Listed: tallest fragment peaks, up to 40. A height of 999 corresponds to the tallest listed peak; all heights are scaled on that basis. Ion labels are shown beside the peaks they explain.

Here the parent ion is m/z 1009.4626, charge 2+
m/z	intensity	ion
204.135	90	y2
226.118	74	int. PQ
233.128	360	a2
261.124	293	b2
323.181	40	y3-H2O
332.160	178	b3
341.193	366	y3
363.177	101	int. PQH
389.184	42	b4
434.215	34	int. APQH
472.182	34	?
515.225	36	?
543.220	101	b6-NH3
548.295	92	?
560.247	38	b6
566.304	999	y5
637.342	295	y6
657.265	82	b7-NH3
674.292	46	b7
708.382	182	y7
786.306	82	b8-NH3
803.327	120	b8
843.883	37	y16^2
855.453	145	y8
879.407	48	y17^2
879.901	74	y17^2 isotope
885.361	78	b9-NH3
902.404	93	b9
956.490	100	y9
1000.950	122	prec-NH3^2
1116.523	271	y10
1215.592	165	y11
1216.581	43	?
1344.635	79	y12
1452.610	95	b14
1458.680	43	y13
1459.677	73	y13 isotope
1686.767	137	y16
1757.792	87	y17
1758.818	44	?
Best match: PYAGGNNEVC(+57.02)TFAAPQHGK (confident, 99%)
Backbone bonds with an ion: 14 of 18 | Observed mass: 2016.911 Da | Order not fixed by the main ion series: P1-Y2, G5-N6, P15-Q16, G18-K19

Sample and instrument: Sample species: Myxococcus xanthus DK 1622. Recorded for this sample: strain: DK1622 derivative. Peptides were generated by digestion with trypsin. Data were collected on Q Exactive.